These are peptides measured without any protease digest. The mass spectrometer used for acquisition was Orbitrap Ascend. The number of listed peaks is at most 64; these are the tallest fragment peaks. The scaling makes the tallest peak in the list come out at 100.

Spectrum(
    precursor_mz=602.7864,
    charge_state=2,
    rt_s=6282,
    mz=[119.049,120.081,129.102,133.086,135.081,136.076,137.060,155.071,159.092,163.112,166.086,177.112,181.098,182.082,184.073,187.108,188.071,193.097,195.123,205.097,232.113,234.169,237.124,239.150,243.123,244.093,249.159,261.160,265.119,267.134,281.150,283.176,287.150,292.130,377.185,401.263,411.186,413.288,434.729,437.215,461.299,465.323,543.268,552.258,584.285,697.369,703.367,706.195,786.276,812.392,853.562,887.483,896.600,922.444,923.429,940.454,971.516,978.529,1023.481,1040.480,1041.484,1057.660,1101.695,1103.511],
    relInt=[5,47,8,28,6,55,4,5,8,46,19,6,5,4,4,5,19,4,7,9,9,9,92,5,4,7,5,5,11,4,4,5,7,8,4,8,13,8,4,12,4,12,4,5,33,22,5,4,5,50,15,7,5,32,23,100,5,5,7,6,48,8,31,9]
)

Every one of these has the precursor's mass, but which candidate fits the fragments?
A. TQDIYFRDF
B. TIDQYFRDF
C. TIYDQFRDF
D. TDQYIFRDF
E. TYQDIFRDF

The answer is E, TYQDIFRDF.

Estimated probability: 0.99
Fragment matches:
ion	m/z
imm(F)	120.081
imm(Y)	136.076
y1	166.086
a2	237.124
QD internal	244.093
IF internal	261.160
b2	265.119
YQ internal	292.130
y3	437.215
y8^2	552.258
y4	584.285
y5	697.369
y6	812.392
y7-H2O	922.444
y7-NH3	923.429
y7	940.454
y8	1103.511